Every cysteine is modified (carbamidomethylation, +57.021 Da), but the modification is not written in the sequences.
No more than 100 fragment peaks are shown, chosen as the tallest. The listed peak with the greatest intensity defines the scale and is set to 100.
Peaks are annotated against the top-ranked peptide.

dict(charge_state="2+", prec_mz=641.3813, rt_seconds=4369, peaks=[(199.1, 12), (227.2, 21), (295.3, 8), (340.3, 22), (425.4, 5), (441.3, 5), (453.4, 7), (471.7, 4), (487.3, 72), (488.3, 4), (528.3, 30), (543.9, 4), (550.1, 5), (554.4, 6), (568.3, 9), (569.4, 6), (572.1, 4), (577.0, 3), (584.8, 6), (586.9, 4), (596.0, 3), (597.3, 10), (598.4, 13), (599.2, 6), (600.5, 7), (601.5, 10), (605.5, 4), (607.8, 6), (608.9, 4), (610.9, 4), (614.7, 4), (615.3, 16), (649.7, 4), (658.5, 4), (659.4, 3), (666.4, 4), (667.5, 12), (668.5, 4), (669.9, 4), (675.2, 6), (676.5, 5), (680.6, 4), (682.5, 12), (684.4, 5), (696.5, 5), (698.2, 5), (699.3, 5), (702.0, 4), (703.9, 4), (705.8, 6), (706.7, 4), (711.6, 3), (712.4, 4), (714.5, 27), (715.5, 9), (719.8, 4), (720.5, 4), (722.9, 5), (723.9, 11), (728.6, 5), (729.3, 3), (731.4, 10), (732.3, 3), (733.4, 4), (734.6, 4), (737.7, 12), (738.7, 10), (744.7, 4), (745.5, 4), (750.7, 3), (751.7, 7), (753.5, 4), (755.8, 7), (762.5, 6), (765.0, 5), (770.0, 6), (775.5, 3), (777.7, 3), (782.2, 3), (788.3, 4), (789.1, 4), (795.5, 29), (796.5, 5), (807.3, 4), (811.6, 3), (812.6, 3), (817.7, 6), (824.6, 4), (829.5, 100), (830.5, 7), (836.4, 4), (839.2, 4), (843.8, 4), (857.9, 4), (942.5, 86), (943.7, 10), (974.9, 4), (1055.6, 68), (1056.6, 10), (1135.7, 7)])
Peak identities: {"a2": 199.1, "b2": 227.2, "b3": 340.3, "a4": 425.4, "b4": 453.4, "y4": 487.3, "y4 isotope": 488.3, "y9++": 528.3, "b5": 568.3, "y5-H2O": 597.3, "y5-NH3": 598.4, "y5-NH3 isotope": 599.2, "y5": 615.3, "b6": 667.5, "b6 isotope": 668.5, "y6": 714.5, "y6 isotope": 715.5, "b7": 795.5, "b7 isotope": 796.5, "y7": 829.5, "y7 isotope": 830.5, "y8": 942.5, "y8 isotope": 943.7, "y9": 1055.6, "y9 isotope": 1056.6, "b10": 1135.7}
Top candidate: ILIIDVQPGWK
Confidence: 0.99
Runners-up: n/a
Elemental formula: C62H100N14O15
Theoretical neutral mass: 1280.7493 Da
Explained intensity: 62%
Organism: Gallus gallus
Residues the ladder does not order: P8-W10

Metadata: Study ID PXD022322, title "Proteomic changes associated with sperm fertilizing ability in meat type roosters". The sample was prepared from Gallus gallus. Conditions of this sample: material: spermatozoa. Protease used: trypsin. Acquired on LTQ Orbitrap Velos. Fragments were measured at unit resolution, so match them within 0.5 m/z.